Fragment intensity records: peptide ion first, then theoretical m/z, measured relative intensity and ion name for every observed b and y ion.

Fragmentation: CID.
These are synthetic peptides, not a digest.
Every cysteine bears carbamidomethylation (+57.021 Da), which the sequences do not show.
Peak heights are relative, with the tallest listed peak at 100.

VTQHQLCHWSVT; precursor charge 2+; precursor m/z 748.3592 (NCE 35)
219.1339[1%] y2
306.1660[1%] y3
329.1819[1%] b3
354.1954[1%] b6++
395.1711[1%] y6++
434.2107[1%] b7++
466.2408[4%] b4
492.2453[5%] y4
502.7402[13%] b8++
515.7424[3%] y8++
584.2719[3%] y9++
594.2994[7%] b5
595.7798[52%] b9++
629.3042[10%] y5
639.2958[80%] b10++
648.3011[3%] y10++
688.8300[100%] b11++
698.8250[5%] y11++
707.3835[10%] b6
789.3348[7%] y6
867.4141[10%] b7
902.4189[5%] y7
1004.4731[18%] b8
1030.4774[5%] y8
1167.5364[7%] y9
1190.5524[4%] b9
1277.5844[1%] b10
1295.5950[1%] y10
1376.6528[1%] b11
1396.6427[1%] y11

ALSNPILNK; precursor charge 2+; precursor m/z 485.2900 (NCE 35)
147.1128[2%] y1
185.1284[26%] b2
244.1656[3%] y4++
261.1557[9%] y2
272.1605[7%] b3
292.6920[1%] y5++
349.7134[1%] y6++
374.2398[9%] y3
386.2034[9%] b4
393.2294[15%] y7++
449.7715[9%] y8++
487.3239[1%] y4
584.3766[37%] y5
596.3402[6%] b6
698.4196[17%] y6
709.4243[7%] b7
785.4516[100%] y7
823.4672[5%] b8
898.5356[1%] y8

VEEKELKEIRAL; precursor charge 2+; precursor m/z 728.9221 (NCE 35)
229.1183[5%] b2
358.1609[6%] b3
359.2401[15%] y3
365.2345[1%] y6++
421.7766[1%] y7++
472.3242[66%] y4
486.2558[6%] b4
486.2979[6%] y8++
493.2637[1%] b8++
549.8057[4%] b9++
550.3453[31%] y9++
601.3668[44%] y5
614.8666[100%] y10++
615.2985[100%] b5
627.8563[31%] b10++
663.3748[16%] b11++
679.3879[13%] y11++
729.4617[1%] y6
842.5458[55%] y7
856.4775[9%] b7
971.5884[51%] y8
985.5201[18%] b8
1098.6041[8%] b9
1099.6833[11%] y9
1228.7260[6%] y10
1254.7052[1%] b10
1357.7686[1%] y11

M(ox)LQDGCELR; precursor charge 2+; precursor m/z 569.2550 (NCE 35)
175.1190[7%] y1
261.1267[28%] b2
288.2030[17%] y2
289.1418[1%] y4++
317.6525[1%] y5++
375.1660[1%] y6++
389.1853[31%] b3
417.2456[14%] y3
439.1953[8%] y7++
495.7373[3%] y8++
504.2122[20%] b4
561.2337[35%] b5
577.2762[8%] y4
634.2977[41%] y5
721.2643[4%] b6
749.3246[93%] y6
850.3069[8%] b7
877.3832[100%] y7
963.3911[11%] b8
990.4673[6%] y8

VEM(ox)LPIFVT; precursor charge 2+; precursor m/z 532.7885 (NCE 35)
219.1339[20%] y2
229.1183[12%] b2
366.2024[33%] y3
376.1537[15%] b3
479.2864[16%] y4
489.2378[100%] b4
576.3392[72%] y5
586.2905[3%] b5
689.4232[4%] y6
699.3746[63%] b6
836.4586[4%] y7
846.4430[99%] b7
945.5114[71%] b8

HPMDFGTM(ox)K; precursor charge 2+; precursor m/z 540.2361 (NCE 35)
235.1190[34%] b2
241.0968[1%] b4++
294.1482[2%] y2
300.1465[1%] y5++
314.6310[1%] b5++
343.1418[1%] b6++
366.1594[1%] b3
393.6656[1%] b7++
395.1959[1%] y3
452.2173[2%] y4
467.1833[1%] b8++
471.7066[100%] y8++
481.1864[16%] b4
599.2858[30%] y5
628.2548[1%] b5
685.2762[1%] b6
714.3127[10%] y6
786.3239[1%] b7
845.3532[41%] y7
933.3593[4%] b8
942.4059[36%] y8

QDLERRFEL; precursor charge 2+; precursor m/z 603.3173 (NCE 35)
244.0928[1%] b2
261.1445[1%] y2
357.1768[2%] b3
360.7112[23%] y5++
399.7145[3%] b6++
408.2129[2%] y3
425.2325[20%] y6++
473.2487[6%] b7++
481.7745[100%] y7++
486.2195[5%] b4
537.7700[47%] b8++
539.2880[3%] y8++
564.3140[9%] y4
642.3206[1%] b5
720.4152[14%] y5
798.4217[1%] b6
849.4577[1%] y6
945.4901[1%] b7
962.5418[1%] y7
1074.5327[1%] b8
1077.5687[1%] y8